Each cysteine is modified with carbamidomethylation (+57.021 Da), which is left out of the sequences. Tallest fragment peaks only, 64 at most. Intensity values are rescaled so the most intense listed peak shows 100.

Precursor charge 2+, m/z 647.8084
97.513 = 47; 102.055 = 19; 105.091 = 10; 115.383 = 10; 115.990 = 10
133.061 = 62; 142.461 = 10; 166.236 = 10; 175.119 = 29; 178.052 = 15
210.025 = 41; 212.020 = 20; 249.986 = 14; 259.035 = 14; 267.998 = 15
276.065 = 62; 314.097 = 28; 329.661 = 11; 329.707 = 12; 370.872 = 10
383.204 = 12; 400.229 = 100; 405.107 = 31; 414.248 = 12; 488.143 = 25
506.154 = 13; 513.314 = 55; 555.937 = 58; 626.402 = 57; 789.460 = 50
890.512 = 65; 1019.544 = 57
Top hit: DCETYILPQR (confidence 99%)
Calculated mass: 1293.6023 Da; Matched intensity: 58%; Order not shown by the fragments: D1-C2, P8-Q9
Fragment annotation:
102.055 immonium E
175.119 y1
276.065 b2
383.204 y3-NH3
400.229 y3
405.107 b3
488.143 b4-H2O
506.154 b4
513.314 y4
626.402 y5
789.460 y6
890.512 y7
1019.544 y8

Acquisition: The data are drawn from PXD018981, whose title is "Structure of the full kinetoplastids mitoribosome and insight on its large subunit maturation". Species listed for the study: Leishmania tarentolae and Trypanosoma cruzi cruzi. For digestion, trypsin was used. What were the spectra measured on? Q Exactive.